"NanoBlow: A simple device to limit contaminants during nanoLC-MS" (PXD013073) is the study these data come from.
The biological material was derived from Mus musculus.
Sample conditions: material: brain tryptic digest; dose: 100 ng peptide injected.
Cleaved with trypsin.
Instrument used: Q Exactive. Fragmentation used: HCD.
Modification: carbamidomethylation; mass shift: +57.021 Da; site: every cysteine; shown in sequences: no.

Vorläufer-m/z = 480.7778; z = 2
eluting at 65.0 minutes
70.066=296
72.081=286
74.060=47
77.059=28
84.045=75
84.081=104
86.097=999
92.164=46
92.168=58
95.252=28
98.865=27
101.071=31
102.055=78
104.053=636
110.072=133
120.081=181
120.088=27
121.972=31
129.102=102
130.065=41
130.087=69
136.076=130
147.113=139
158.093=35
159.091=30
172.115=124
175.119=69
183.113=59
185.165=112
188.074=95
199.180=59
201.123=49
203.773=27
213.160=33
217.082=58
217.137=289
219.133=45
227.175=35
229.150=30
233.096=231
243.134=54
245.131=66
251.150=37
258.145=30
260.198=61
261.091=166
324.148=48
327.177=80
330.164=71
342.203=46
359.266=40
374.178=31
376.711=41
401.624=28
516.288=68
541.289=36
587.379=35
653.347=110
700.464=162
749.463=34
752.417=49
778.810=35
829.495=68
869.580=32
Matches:
1. MELVEVLK | firm, 99%
Formula: C43H77N9O13S
Monoisotopic mass: 959.5362 Da
Precursor mass error: +5.1 ppm
Matched intensity: 55%
Cleavages seen: 6 of 7
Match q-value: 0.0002
Protein match: NADH dehydrogenase [ubiquinone] 1 alpha subcomplex subunit 12 (Ndufa12, Q7TMF3)
Species: Mus musculus
Measured neutral mass: 959.541 Da
Stretches of unproven order: V4-E5
Annotated peaks:
  72.081 immonium V
  84.045 immonium E-H2O
  84.081 immonium K-NH3
  86.097 immonium L/I
  102.055 immonium E
  104.053 immonium M
  129.102 y_1-H2O
  130.087 y_1-NH3
  147.113 y_1
  185.165 internal LV-CO
  213.160 internal LV
  233.096 a_2
  243.134 internal EL
  260.198 y_2
  261.091 b_2
  342.203 internal ELV
  359.266 y_3
  374.178 b_3
  587.379 y_5
  700.464 y_6
  829.495 y_7